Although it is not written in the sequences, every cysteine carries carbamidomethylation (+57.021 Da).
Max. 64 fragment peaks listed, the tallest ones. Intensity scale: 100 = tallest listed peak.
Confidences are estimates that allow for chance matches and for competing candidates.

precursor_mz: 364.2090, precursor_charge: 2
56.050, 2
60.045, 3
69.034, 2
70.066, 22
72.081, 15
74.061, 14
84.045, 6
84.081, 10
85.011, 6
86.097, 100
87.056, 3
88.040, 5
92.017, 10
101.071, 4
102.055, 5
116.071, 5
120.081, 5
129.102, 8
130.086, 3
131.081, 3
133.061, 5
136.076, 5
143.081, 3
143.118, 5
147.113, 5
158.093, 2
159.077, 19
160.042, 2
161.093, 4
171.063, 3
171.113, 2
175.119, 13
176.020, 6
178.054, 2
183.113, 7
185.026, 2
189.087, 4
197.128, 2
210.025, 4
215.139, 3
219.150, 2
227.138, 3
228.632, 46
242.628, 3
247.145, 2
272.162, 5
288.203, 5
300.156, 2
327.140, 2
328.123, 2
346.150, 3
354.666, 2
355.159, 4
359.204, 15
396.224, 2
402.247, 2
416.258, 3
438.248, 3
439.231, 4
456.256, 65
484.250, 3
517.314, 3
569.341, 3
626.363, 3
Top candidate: TGLPPSR (99%)
Theoretical neutral mass: 726.4024 Da
Error: +1.4 ppm
Cleavages seen: 5 of 6
Protein: Pre-mRNA 3'-end-processing factor FIP1 (FIP1L1, Q6UN15)
Location: 266-272
Stretches of unproven order: P5-S6
Fragment ions:
60.045 imm S
70.066 imm P
74.061 a1
86.097 imm L/I
131.081 a2
143.118 internal-GL-CO
158.093 y1-NH3
159.077 b2
171.113 internal-GL
175.119 y1
228.632 y4++
272.162 b3
359.204 y3
438.248 y4-H2O
439.231 y4-NH3
456.256 y4
569.341 y5
626.363 y6

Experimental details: This one is from Homo sapiens. Digestion: trypsin. These are HCD spectra acquired on Q Exactive HF.